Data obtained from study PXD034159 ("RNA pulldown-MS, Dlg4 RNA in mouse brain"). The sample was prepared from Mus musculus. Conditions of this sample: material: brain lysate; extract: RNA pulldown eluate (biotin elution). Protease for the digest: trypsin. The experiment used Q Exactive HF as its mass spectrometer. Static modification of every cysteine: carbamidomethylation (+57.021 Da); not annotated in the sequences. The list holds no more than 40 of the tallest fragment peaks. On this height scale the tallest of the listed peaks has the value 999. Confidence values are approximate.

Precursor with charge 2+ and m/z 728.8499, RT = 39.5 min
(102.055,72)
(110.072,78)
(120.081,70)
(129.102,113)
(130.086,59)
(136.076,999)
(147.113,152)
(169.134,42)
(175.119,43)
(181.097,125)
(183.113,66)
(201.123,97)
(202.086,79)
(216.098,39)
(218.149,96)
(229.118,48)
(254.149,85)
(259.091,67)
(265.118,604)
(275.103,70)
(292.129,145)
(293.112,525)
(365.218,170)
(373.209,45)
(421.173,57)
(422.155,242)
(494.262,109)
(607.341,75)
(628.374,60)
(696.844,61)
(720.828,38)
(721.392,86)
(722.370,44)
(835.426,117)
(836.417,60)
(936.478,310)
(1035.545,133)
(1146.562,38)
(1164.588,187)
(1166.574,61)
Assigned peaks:
ion	m/z
immonium E	102.055
immonium F	120.081
y1-H2O	129.102
y1-NH3	130.086
immonium Y	136.076
y1	147.113
y2-NH3	201.123
int TN	216.098
y2	218.149
int EV	229.118
int Q(deam)E	259.091
a2	265.118
b2-H2O	275.103
b2	293.112
y3	365.218
b3	422.155
y4	494.262
y5	607.341
y6	721.392
y7	835.426
y8	936.478
y9	1035.545
y10	1164.588
Putative IDs: {"YQ(deam)EVTNNLEFAK": "probable"}
Modified residues: deamidation on Q2
Molecular formula: C65H97N15O23
Precursor error: -2.0 ppm
Explained intensity: 80%
Cleavages seen: 10 of 11
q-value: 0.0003
Measured neutral mass: 1455.685 Da